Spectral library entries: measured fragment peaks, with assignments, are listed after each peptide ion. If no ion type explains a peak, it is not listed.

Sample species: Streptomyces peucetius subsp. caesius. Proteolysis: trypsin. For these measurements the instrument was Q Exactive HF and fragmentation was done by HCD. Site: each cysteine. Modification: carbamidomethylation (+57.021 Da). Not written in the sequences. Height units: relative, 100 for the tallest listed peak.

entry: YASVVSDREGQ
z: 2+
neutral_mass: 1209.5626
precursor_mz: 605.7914
masses: [84.045, 101.071, 129.067, 136.076, 141.067, 159.076, 159.113, 187.072, 187.108, 204.100, 207.113, 235.107, 304.129, 315.130, 322.141, 403.197, 489.243, 691.302, 790.370, 889.437, 976.474, 1047.496]
heights: [10, 34, 6, 100, 8, 6, 26, 15, 14, 7, 64, 43, 34, 17, 24, 12, 16, 57, 73, 19, 38, 10]
ion: ["imm E-H2O", "imm Q", "y1-H2O", "imm Y", "internal AS-H2O", "internal AS", "internal SV-CO", "y2-NH3", "internal SV", "y2", "a2", "b2", "b3-H2O", "y3-H2O", "b3", "b4-H2O", "y4", "y6", "y7", "y8", "y9", "y10"]
Confidence: 0.99

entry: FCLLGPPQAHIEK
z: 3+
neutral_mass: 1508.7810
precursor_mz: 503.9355
masses: [110.072, 120.081, 129.102, 130.086, 133.043, 147.113, 258.146, 276.155, 280.110, 308.107, 322.185, 387.203, 389.241, 411.727, 421.190, 434.213, 460.253, 488.764, 526.301, 531.270, 547.297, 597.338, 676.343, 822.447, 919.497, 976.516]
heights: [8, 100, 15, 9, 5, 14, 7, 4, 9, 37, 6, 7, 7, 6, 9, 7, 24, 14, 7, 5, 6, 9, 5, 49, 8, 17]
ion: ["imm H", "imm F", "y1-H2O", "y1-NH3", "imm C(cam)", "y1", "y2-H2O", "y2", "a2", "b2", "internal AHI", "internal CLL", "y3", "y7++", "b3", "internal PQAH", "y8++", "y9++", "y4", "internal PPQAH", "internal PQAHI", "y5", "internal PQAHIE", "y7", "y8", "y9"]
Confidence: 0.99

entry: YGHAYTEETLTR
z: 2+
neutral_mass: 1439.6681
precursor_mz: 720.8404
masses: [102.055, 110.072, 136.076, 158.092, 167.093, 175.119, 181.109, 195.088, 209.103, 266.125, 276.168, 330.156, 340.140, 358.151, 401.194, 429.189, 490.300, 601.793, 610.799, 619.340, 639.311, 711.837, 748.382, 849.433, 994.482, 1012.495, 1083.532, 1266.567]
heights: [5, 100, 6, 5, 6, 55, 15, 13, 36, 9, 4, 4, 16, 61, 14, 28, 14, 9, 33, 10, 5, 18, 12, 42, 6, 83, 84, 8]
ion: ["imm E", "imm H", "imm Y", "y1-NH3", "internal GH-CO", "y1", "internal HA-CO", "internal GH", "internal HA", "internal GHA", "y2", "a3", "b3-H2O", "b3", "a4", "b4", "y4", "y10-H2O++", "y10++", "y5", "y11++", "precursor-H2O++", "y6", "y7", "y8-H2O", "y8", "y9", "b11"]
Confidence: 0.99

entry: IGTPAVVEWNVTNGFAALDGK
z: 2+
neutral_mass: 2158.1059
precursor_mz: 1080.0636
masses: [159.077, 169.097, 171.112, 181.098, 186.124, 199.107, 204.135, 229.119, 252.134, 268.166, 270.145, 319.161, 327.165, 341.220, 351.201, 367.234, 369.213, 422.240, 432.245, 440.250, 496.279, 503.283, 521.309, 539.318, 574.318, 620.374, 721.392, 749.414, 767.428, 778.409, 892.446, 993.505, 1092.561, 1206.610, 1392.685, 1503.732, 1504.715, 1521.723, 1620.809]
heights: [9, 91, 18, 9, 16, 8, 52, 10, 19, 100, 12, 40, 18, 7, 12, 38, 14, 14, 30, 16, 27, 46, 40, 12, 41, 17, 7, 8, 8, 34, 22, 60, 23, 34, 46, 8, 7, 41, 44]
ion: ["internal GT", "internal PA", "b2", "internal TP-H2O", "y2-H2O", "internal TP", "y2", "internal VE", "internal TPA-H2O", "internal PAV", "internal TPA", "y3", "internal GTPA", "a4", "b4-H2O", "internal PAVV", "b4", "b5-H2O", "y4", "b5", "internal PAVVE", "y5", "b6-H2O", "b6", "y6", "b7-H2O", "y7", "b8-H2O", "b8", "y8", "y9", "y10", "y11", "y12", "y13", "y14-H2O", "y14-NH3", "y14", "y15"]
Confidence: 0.95